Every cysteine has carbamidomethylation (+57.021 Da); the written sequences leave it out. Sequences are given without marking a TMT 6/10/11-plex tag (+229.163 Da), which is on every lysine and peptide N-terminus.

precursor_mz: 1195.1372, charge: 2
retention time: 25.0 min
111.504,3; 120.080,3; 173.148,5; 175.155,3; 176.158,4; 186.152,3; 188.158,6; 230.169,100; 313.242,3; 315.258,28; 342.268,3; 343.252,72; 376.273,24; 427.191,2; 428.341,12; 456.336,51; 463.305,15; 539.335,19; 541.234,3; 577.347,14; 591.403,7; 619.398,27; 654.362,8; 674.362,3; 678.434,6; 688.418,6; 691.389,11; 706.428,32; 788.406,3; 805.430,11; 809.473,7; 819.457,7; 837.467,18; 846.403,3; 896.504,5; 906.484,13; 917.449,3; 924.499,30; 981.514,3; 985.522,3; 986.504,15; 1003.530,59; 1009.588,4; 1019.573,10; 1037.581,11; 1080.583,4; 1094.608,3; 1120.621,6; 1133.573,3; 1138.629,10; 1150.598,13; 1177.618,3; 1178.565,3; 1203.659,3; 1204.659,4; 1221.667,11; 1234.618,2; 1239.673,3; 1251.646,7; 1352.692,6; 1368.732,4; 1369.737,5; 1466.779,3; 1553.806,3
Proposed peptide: LIYSMSLTTFPTNNNSK
Confidence: very strong
Calculated mass: 2388.2765 Da
Error: -7.0 ppm
Intensity explained: 89%
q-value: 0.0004
Precursor neutral mass: 2388.260 Da
Annotated peaks:
111.504,3 none; 120.080,3 Imm-F; 173.148,5 none; 175.155,3 none; 176.158,4 none; 186.152,3 none; 188.158,6 none; 230.169,100 whole tag; 313.242,3 none; 315.258,28 a1; 342.268,3 none; 343.252,72 b1; 376.273,24 y1; 427.191,2 internal PTNN; 428.341,12 a2; 456.336,51 b2; 463.305,15 y2; 539.335,19 none; 541.234,3 internal PTNNN; 577.347,14 y3; 591.403,7 a3; 619.398,27 b3; 654.362,8 none; 674.362,3 y4-NH3; 678.434,6 a4; 688.418,6 b4-H2O; 691.389,11 y4; 706.428,32 b4; 788.406,3 y5-NH3; 805.430,11 y5; 809.473,7 a5; 819.457,7 b5-H2O; 837.467,18 b5; 846.403,3 none; 896.504,5 a6; 906.484,13 y6; 917.449,3 none; 924.499,30 b6; 981.514,3 none; 985.522,3 y7-H2O; 986.504,15 y7-NH3; 1003.530,59 y7; 1009.588,4 a7; 1019.573,10 b7-H2O; 1037.581,11 b7; 1080.583,4 none; 1094.608,3 none; 1120.621,6 b8-H2O; 1133.573,3 y8-NH3; 1138.629,10 b8; 1150.598,13 y8; 1177.618,3 none; 1178.565,3 none; 1203.659,3 none; 1204.659,4 none; 1221.667,11 b9-H2O; 1234.618,2 y9-NH3; 1239.673,3 b9; 1251.646,7 y9; 1352.692,6 y10; 1368.732,4 b10-H2O; 1369.737,5 b10-H2O iso1; 1466.779,3 none; 1553.806,3 none

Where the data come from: Proteins were digested with trypsin. Precursor fragmentation: HCD.